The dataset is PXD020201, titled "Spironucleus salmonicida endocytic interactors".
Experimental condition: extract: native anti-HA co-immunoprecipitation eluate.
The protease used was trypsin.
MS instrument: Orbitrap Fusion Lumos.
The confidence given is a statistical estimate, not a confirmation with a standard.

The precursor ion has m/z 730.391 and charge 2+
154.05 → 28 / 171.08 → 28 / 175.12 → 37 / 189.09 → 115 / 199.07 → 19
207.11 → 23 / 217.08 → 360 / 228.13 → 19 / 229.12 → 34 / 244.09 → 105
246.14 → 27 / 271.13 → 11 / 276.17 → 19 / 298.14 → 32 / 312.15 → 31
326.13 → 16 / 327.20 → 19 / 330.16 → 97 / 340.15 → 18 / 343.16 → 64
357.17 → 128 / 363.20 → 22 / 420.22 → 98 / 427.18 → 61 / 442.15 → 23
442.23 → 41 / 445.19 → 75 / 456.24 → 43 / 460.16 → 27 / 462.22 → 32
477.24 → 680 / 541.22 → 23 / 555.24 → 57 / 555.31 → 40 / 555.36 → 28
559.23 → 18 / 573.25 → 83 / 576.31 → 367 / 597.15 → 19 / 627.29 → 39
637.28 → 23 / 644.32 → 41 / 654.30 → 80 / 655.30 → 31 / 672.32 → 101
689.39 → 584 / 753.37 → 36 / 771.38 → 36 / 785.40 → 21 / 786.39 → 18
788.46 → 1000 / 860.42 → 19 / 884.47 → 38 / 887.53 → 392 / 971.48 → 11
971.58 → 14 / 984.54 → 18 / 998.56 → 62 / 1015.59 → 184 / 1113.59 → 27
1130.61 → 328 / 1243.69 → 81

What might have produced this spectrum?
SEIDQVVLVGGSTR
Assignment confidence: almost certain

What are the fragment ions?
y1	175.12
a2	189.09
b2-H2O	199.07
b2	217.08
int(QV)	228.13
int(ID)	229.12
int(DQ)	244.09
y2	276.17
b3-H2O	312.15
int(QVV)	327.20
b3	330.16
int(DQV)	343.16
int(IDQ)	357.17
y3	363.20
y4	420.22
b4-H2O	427.18
int(DQVV)	442.23
b4	445.19
int(IDQV)	456.24
y5	477.24
b5-H2O	555.24
b5	573.25
y6	576.31
a6	644.32
b6-H2O	654.30
b6	672.32
y7	689.39
b7-H2O	753.37
b7	771.38
y8	788.46
b8	884.47
y9	887.53
y10-NH3	998.56
y10	1015.59
y11-NH3	1113.59
y11	1130.61
y12	1243.69

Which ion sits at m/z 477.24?
You are looking at y5 at m/z 477.24, which corresponds to the last 5 residues (GGSTR), charge 1+.